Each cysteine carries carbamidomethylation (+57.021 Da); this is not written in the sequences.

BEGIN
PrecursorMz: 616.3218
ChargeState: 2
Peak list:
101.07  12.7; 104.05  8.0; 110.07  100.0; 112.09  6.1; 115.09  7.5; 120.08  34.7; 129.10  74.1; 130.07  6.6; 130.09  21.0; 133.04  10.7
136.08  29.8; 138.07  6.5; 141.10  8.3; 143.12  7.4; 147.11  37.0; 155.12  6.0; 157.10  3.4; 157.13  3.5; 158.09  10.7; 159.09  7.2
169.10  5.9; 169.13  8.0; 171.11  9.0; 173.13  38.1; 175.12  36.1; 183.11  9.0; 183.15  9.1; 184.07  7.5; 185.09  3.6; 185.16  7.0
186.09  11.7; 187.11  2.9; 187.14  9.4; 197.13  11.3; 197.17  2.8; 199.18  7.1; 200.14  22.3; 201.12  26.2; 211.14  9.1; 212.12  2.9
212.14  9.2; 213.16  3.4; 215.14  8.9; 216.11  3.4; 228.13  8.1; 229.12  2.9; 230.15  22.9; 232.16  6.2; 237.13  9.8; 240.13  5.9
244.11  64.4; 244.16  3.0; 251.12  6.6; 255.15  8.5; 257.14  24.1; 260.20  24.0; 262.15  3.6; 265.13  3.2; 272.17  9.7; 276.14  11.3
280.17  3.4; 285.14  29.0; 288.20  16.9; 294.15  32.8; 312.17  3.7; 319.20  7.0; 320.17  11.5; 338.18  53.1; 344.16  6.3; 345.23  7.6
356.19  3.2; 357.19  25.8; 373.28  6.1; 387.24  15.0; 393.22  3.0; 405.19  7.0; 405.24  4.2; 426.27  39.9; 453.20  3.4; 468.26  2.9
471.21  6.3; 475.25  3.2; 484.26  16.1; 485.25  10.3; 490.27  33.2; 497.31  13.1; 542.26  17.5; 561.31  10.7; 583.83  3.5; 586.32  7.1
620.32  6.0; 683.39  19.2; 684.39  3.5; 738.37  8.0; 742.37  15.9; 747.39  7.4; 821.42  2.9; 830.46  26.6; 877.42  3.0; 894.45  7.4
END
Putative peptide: TVHFWAPVM[Oxidation]K
How sure: 99%
Lower-ranked matches: none found
Modifications: oxidation on M9
Mass error: +5.8 ppm
Share of listed intensity explained: 51%
Bond coverage: 8 of 9
Organism: Neurospora crassa
Precursor neutral mass: 1230.629 Da
Order not fixed by the main ion series: T1-V2
Peak assignments: y1+ 147.11; y2+ 294.15; y3+ 393.22; y4+ 490.27; y5+ 561.31; y6+ 747.39; y7+ 894.45; b2+ 201.12; b3+ 338.18; b4+ 485.25; b6+ 742.37; y1-H2O+ 129.10; y1-NH3+ 130.09; y2-CH4SO+ 230.15; y4-CH4SO+ 426.27; y5-CH4SO+ 497.31; y6-CH4SO+ 683.39; y7-CH4SO+ 830.46; b2-H2O+ 183.11; b3-H2O+ 320.17; b7-H2O+ 821.42; a2+ 173.13; internal PVM[Oxidation] 344.16; internal FWA 405.19; internal HFW 471.21; internal HFWA 542.26; immonium M 104.05; immonium H 110.07; immonium F 120.08; immonium W 159.09

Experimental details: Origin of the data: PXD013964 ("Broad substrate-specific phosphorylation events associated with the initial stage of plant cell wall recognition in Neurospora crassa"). Sampled organism(s): Neurospora crassa. Conditions of this sample: strain: FGSC 2489; genotype: wild type; medium: Vogel's salts, pre-grown on 2% sucrose; treatment: D-xylose; dose: 2 mM; time: 2 minute. Enzyme used for proteolysis: trypsin. What were the spectra measured on? Q Exactive.